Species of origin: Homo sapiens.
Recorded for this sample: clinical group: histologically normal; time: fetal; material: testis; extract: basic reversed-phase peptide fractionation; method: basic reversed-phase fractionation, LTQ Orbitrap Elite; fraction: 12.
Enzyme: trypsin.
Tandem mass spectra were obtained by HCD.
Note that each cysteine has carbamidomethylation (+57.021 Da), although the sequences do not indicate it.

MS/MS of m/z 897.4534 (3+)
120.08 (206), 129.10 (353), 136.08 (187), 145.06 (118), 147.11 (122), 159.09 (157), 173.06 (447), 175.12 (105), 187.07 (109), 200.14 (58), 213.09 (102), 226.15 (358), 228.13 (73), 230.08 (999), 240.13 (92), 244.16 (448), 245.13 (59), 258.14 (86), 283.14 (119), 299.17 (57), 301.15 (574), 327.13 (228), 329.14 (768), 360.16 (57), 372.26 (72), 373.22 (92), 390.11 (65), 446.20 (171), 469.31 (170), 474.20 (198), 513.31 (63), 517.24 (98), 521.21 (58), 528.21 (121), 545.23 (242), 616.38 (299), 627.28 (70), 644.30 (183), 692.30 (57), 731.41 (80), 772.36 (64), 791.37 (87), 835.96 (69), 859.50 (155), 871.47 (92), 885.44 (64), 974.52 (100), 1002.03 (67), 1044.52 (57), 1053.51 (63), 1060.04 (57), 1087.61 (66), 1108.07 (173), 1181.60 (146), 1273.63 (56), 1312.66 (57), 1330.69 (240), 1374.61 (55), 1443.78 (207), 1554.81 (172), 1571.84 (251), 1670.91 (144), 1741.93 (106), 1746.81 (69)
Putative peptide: (carb)-EGVFPDNFAVQINELDKDFPKPK, 99%
PTMs: carbamylation on the N-terminus; Chemical formula: C123H184N30O38; Monoisotopic mass: 2689.3388 Da; Mass error: -0.2 ppm; Bonds covered: 19 of 22; From protein: CD2-associated protein (CD2AP, Q9Y5K6); Location: 317-339; Organism: Homo sapiens; Measured neutral mass: 2689.338 Da
Assigned peaks: imm F at 120.08, y1-H2O+ at 129.10, a1+ at 145.06, y1+ at 147.11, b1+ at 173.06, int(VQ-CO) at 200.14, int(PD) at 213.09, y2-H2O+ at 226.15, int(VQ) at 228.13, b2+ at 230.08, y2+ at 244.16, int(FP) at 245.13, int(AVQ) at 299.17, a3+ at 301.15, int(PDN) at 327.13, b3+ at 329.14, int(FPD) at 360.16, y3+ at 372.26, int(FPK) at 373.22, y4+ at 469.31, int(FPDN) at 474.20, int(PDNFA) at 545.23, y5+ at 616.38, int(PDNFAV) at 644.30, y6+ at 731.41, y14++ at 835.96, y7+ at 859.50, y15++ at 871.47, y8+ at 974.52, y17++ at 1002.03, y9+ at 1087.61, y19++ at 1108.07, y20++ at 1181.60, y11+ at 1330.69, y12+ at 1443.78, y13-NH3+ at 1554.81, y13+ at 1571.84, y14+ at 1670.91